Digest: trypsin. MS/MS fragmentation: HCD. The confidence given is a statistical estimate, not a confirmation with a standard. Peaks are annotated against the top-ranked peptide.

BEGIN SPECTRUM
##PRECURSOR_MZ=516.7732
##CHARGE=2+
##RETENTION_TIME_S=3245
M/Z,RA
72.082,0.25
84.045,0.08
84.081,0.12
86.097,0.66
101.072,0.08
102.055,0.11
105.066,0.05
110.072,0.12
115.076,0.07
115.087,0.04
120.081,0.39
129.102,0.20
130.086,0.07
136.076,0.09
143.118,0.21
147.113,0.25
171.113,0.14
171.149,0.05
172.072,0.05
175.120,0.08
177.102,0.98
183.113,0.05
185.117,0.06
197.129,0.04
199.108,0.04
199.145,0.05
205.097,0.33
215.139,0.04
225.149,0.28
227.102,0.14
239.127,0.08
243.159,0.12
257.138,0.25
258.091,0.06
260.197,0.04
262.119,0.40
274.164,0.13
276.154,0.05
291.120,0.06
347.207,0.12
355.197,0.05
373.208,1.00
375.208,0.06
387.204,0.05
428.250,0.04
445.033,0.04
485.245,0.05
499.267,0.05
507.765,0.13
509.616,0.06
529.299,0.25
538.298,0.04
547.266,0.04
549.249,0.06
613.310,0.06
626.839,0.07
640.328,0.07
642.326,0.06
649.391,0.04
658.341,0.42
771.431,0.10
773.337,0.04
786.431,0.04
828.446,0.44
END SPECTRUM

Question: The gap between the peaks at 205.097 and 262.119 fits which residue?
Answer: The spacing comes out at 57.022. That corresponds to glycine (G), residue mass 57.021.

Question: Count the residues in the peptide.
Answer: 10 residues long.

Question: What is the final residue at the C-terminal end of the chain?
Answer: Lysine [K].

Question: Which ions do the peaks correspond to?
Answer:
m/z 373.208: y3
m/z 177.102: a2
m/z 86.097: imm(L/I)
m/z 828.446: y8
m/z 658.341: y6
m/z 262.119: b3
m/z 120.081: imm(F)
m/z 205.097: b2
m/z 529.299: y5
m/z 72.082: imm(V)
m/z 147.113: y1
m/z 143.118: internal GL-CO
m/z 129.102: y1-H2O
m/z 171.113: internal GL
m/z 227.102: internal PE
m/z 507.765: precursor-H2O²⁺
m/z 84.081: imm(K-NH3)
m/z 102.055: imm(E)
m/z 771.431: y7
m/z 84.045: imm(E-H2O)
m/z 130.086: y1-NH3
m/z 640.328: y6-H2O
m/z 642.326: b7-H2O
m/z 276.154: y2
m/z 355.197: y3-H2O
m/z 197.129: internal VP
m/z 199.108: internal PE-CO

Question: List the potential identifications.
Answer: {"GFGLEGVPEK": "confident"}

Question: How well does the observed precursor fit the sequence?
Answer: That is an error of +3.0 ppm, since the calculated m/z is 516.7717.

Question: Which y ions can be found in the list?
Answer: y1, y2, y3, y5, y6, y7 and y8.

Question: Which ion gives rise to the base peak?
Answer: Assignment for m/z 373.208: y3, i.e. the last 3 residues (PEK), charge 1+.

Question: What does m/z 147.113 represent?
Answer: Identity of m/z 147.113: y1 - the last residue (K), charge 1+.